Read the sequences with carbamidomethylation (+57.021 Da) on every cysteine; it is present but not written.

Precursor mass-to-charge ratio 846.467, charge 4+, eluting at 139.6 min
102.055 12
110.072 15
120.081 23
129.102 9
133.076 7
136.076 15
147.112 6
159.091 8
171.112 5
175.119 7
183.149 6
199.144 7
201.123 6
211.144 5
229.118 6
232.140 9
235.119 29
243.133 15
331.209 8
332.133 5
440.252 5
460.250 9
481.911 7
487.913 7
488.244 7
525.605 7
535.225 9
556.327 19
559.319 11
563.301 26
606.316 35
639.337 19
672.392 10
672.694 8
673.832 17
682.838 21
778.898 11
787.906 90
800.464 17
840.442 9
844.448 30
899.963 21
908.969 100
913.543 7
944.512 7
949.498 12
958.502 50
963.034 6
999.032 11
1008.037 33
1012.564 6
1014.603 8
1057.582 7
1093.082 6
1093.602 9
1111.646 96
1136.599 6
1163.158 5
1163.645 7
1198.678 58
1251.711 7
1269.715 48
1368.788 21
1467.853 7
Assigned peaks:
y1 +R 175.119
y2 +G 232.140
y3 +V 331.209
y4 +E 460.250
y5 +V 559.319
y7 +QI 800.464
y8 +I 913.543
y9 +T 1014.603
y10 +P 1111.646
y10++ 556.327
y11 +S 1198.678
y12 +A 1269.715
y13 +V 1368.788
y14 +V 1467.853
b2 +HP 235.119
b6 535.225
b14++ 682.838
b15+++ +P 487.913
b16++ +I 787.906
b16+++ 525.605
b17++ +I 844.448
b17+++ 563.301
b18++ +E 908.969
b18+++ 606.316
b19++ +V 958.502
b19+++ 639.337
b20++ +V 1008.037
b21++ +V 1057.582
b22++ +A 1093.082
b23++ +S 1136.599
y12-H2O 1251.711
b3-H2O 332.133
b14-H2O++ 673.832
b16-H2O++ 778.898
b18-H2O++ 899.963
b19-H2O++ 949.498
b20-H2O++ 999.032
VA internal 171.112
PI-CO internal 183.149
VV internal 199.144
EV-CO internal 201.123
PI internal 211.144
EV internal 229.118
IE internal 243.133
PTIQ internal 440.252
Imm-E 102.055
Imm-H 110.072
b15+++ isotope 488.244
ID: HPDGGAPPPRPTPSPIIEVVVASPTIQIVEVGR
Reliability: 99%
Mods: none
Theoretical neutral mass: 3381.8409 Da
Intensity explained: 87%
Cleavages seen: 20 of 32
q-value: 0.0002
Order not fixed by the main ion series: H1-P2, D3-A6, P7-S14, Q27-I28

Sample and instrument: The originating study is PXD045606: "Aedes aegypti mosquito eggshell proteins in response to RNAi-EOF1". Source organism: Aedes aegypti aegypti. Sample conditions: material: eggshell from mature ovarian follicles; extract: 6 M guanidine hydrochloride extraction, gel band; time: 4 days after blood meal. The protein sample was treated with trypsin for digestion. Instrument used: Q Exactive Plus.